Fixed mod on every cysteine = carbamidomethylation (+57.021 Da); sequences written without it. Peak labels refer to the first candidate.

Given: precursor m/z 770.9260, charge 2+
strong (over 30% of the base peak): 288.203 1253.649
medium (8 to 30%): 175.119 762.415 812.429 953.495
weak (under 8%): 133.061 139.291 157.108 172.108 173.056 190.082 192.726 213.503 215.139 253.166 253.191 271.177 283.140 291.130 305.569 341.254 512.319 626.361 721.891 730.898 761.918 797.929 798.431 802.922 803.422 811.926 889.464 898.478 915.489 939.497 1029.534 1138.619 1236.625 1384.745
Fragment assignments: 175.12 (y1), 288.20 (y2), 915.49 (y9), 1029.53 (y10), 1384.75 (y13), 512.32 (b4), 626.36 (b5), 1138.62 (b11), 1253.65 (b12), 157.11 (y1-H2O), 271.18 (y2-NH3), 253.17 (b2-NH3), 1236.63 (b12-NH3), 761.92 (precursor-H2O++), 762.42 (precursor-NH3++), 173.06 (internal-GD)
Leading candidate: RLLENPSSALGDIR, very likely, 90%
PTMs: none
Formula: C65H113N21O22
Calculated mass: 1539.8369 Da
Bonds covered: 6 of 13
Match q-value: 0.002
From protein: Cartilage intermediate layer protein 2 (Cilp2, D3Z7H8)
Protein positions: 1122-1135
Observed mass: 1539.837 Da
Residues the ladder does not order: L2-E4, P6-G11

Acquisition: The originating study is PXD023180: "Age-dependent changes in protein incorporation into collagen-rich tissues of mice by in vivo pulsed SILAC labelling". Material from Mus musculus was analysed. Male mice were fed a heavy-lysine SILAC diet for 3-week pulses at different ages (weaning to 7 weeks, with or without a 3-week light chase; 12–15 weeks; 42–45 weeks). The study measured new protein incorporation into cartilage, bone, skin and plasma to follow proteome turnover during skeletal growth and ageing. The sample: treatment: pulsed SILAC heavy lysine diet. For digestion, trypsin was used. The experiment used HCD for fragmentation.